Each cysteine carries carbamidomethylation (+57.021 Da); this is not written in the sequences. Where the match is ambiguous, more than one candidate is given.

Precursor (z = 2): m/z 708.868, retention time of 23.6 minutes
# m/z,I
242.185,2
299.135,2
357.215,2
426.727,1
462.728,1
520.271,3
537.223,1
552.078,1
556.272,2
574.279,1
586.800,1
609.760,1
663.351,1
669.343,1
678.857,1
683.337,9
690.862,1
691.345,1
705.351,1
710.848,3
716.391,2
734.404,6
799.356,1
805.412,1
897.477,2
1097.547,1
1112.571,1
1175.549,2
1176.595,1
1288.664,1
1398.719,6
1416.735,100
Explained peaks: {"y5": 520.271, "y6": 683.337, "y10": 1175.549, "y11": 1288.664, "b2": 242.185, "b3": 357.215, "b6": 734.404, "b7": 897.477, "b9": 1112.571, "b6-H2O": 716.391, "parent": 1416.735}
ID: KLDTYIYSQTGK
How sure: 99%
Runners-up: none
Calculated monoisotopic mass: 1415.7296 Da | Matched intensity: 79% | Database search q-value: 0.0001 | Protein match: TonB-dependent receptor (CCNA_01830, A0A0H3CAE7) | Position in protein: 735-746

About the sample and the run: The sample analysed here came from Caulobacter vibrioides NA1000. Experimental condition: strain: NA1000; medium: PYE. Proteolysis: trypsin. Spectrometer: timsTOF Pro.